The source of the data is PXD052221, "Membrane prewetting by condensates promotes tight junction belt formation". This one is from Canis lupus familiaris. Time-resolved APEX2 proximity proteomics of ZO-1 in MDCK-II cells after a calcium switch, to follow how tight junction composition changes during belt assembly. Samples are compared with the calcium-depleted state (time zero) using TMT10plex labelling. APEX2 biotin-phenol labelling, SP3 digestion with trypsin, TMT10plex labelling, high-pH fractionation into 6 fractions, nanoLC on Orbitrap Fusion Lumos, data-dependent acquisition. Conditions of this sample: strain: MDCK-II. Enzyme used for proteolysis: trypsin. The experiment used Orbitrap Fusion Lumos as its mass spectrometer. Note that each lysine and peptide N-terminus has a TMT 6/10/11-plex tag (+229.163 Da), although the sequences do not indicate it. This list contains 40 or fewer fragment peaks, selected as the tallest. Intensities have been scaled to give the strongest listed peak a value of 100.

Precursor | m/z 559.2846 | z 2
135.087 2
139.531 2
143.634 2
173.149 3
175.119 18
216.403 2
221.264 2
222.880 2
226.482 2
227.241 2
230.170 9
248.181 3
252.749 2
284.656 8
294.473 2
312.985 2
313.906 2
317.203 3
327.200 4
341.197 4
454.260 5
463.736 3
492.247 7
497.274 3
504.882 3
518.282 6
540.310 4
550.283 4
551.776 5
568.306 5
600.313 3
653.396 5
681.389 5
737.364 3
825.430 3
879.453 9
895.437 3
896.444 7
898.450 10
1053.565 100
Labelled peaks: 175.119 y1, 317.203 b1, 454.260 b2, 568.306 b3, 681.389 b4, 341.197 b4^2, 600.313 y5-64, 737.364 y6-64, 879.453 b6-64, 540.310 a3, 653.396 a4, 550.283 precursor-18^2, 230.170 tag ion
Best candidate: SHNLM[+15.9949]DR
Confidence: fairly high, 95%
PTMs: oxidation on M5
Molecular formula: C42[13C]4H77N14[15N]O15S
Calculated monoisotopic mass: 1116.5549 Da
Error: -0.2 ppm
Matched intensity: 29%
Bonds covered: 5 of 6
Observed mass: 1116.555 Da